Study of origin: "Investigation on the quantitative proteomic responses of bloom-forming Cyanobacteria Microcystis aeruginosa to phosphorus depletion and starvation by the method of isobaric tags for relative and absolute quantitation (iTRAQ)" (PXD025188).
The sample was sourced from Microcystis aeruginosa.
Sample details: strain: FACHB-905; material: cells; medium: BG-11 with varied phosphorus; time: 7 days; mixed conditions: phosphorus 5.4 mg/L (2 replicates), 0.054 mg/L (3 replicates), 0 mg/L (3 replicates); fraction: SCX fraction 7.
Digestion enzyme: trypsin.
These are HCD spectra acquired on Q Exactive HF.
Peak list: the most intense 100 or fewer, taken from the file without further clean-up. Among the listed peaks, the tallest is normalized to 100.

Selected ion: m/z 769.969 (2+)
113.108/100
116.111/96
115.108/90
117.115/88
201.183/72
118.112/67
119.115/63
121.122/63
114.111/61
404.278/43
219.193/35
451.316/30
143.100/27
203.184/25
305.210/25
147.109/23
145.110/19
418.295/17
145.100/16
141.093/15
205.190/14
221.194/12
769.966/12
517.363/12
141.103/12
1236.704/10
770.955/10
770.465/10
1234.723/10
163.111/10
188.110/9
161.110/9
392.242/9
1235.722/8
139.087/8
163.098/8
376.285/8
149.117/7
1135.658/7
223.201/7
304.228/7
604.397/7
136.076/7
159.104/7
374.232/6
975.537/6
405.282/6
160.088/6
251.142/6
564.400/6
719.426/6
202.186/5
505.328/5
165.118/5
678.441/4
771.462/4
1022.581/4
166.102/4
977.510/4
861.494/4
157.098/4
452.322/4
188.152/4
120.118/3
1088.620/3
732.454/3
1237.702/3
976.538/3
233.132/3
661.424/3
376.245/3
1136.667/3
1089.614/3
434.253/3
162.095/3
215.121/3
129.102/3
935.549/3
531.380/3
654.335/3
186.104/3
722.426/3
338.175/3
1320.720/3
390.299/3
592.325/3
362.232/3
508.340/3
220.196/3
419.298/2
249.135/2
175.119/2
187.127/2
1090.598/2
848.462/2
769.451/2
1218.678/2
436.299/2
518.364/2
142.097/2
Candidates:
1. [iTRAQ8plex]-VISGAENLK[iTRAQ8plex] (0.99)
Molecular formula: C54[13C]14H119N17[15N]2O20
Monoisotopic mass: 1537.9289 Da
Explained intensity: 60%
Bond coverage: 7 of 8
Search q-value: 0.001
Protein match: Peptidyl-prolyl cis-trans isomerase (ppiB, B0JTK1)
Protein's organism: Microcystis aeruginosa
Precursor neutral mass: 1537.923 Da
Residues whose order the peaks leave open: G4-A5
Interpreted peaks: {"113.108": "reporter ion", "114.111": "reporter ion", "115.108": "reporter ion", "116.111": "reporter ion", "117.115": "reporter ion", "118.112": "reporter ion", "119.115": "reporter ion", "120.118": "reporter ion", "121.122": "reporter ion", "305.210": "whole tag", "376.285": "a1", "404.278": "b1", "405.282": "b1 M+1", "451.316": "y1", "452.322": "y1 M+1", "517.363": "b2", "518.364": "b2 M+1", "564.400": "y2", "604.397": "b3", "678.441": "y3", "732.454": "b5", "769.966": "p^2", "770.465": "p^2 M+1", "861.494": "b6", "935.549": "y6", "975.537": "b7", "976.538": "b7 M+1", "1022.581": "y7", "1088.620": "b8", "1089.614": "b8 M+1", "1135.658": "y8", "1136.667": "y8 M+1"}